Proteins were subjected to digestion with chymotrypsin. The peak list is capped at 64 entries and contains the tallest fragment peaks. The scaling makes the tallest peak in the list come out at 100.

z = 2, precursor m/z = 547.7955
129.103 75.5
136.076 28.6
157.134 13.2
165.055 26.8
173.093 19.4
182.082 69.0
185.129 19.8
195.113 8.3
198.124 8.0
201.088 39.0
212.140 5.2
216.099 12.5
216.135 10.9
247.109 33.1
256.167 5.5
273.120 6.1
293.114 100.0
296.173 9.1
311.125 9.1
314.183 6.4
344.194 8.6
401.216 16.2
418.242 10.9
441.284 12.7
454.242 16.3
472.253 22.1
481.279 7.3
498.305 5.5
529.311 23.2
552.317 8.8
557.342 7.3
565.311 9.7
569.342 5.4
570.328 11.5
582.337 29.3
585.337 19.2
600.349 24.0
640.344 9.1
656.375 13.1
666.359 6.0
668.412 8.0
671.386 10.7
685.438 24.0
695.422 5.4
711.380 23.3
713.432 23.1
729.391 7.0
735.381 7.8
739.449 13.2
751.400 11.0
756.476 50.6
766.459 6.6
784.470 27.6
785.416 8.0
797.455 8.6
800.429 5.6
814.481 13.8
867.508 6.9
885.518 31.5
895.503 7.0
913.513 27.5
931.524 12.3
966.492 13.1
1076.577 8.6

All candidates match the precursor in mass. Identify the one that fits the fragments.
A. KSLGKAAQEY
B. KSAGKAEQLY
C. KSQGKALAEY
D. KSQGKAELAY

KSQGKALAEY (C).

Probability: 0.99
Assigned peaks: y2-H2O = 293.114 | y1 = 182.082 | a8 = 756.476 | a9 = 885.518 | b6-H2O = 582.337 | immonium Y = 136.076 | b8 = 784.470 | b9 = 913.513 | a7 = 685.438 | b6 = 600.349 | b5 = 529.311 | b7 = 713.432 | b4 = 401.216 | y9 = 966.492 | y7 = 751.400 | b2 = 216.135 | y2 = 311.125 | b3 = 344.194 | b2-H2O = 198.124 | b9-H2O = 895.503 | b8-H2O = 766.459 | int QGK = 314.183 | int SQG = 273.120 | int ALA = 256.167 | b7-H2O = 695.422